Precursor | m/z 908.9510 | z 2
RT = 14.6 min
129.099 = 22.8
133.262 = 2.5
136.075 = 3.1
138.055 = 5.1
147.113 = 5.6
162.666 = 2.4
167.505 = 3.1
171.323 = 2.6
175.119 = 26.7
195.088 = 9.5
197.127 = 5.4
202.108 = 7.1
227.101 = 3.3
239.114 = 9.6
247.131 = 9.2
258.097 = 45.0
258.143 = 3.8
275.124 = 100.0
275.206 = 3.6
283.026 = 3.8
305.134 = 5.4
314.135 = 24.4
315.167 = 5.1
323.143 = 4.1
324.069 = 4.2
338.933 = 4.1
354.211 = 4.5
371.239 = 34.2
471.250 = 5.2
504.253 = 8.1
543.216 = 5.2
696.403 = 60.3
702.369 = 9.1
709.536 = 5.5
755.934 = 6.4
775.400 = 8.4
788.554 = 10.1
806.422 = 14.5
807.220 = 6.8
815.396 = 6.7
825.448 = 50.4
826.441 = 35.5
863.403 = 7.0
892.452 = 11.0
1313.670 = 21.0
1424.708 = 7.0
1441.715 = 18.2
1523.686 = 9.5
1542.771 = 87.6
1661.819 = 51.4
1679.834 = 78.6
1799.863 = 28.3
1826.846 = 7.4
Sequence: HHTQSGTKDEPVEPVR (almost certain, 99%)
Precursor error: +0.6 ppm; Share of listed intensity explained: 62%; Cleavages seen: 8 of 15; Precursor neutral mass: 1815.887 Da; Order not fixed by the main ion series: S5-D9, P11-E13, P14-V15
Ions assigned: y1 175.12 | internal PV 197.13 | internal EP 227.10 | internal HT 239.11 | a2 247.13 | b2 275.12 | y3-17 354.21 | y3 371.24 | y6 696.40 | y7 825.45 | y12 1313.67 | y13-17 1424.71 | y13 1441.72 | y14 1542.77 | y15-18 1661.82 | y15 1679.83

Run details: This sample is of Schistosoma mansoni origin. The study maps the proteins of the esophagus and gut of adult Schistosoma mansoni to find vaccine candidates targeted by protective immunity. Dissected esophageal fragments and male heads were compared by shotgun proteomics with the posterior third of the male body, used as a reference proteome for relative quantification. Digestion enzyme: trypsin.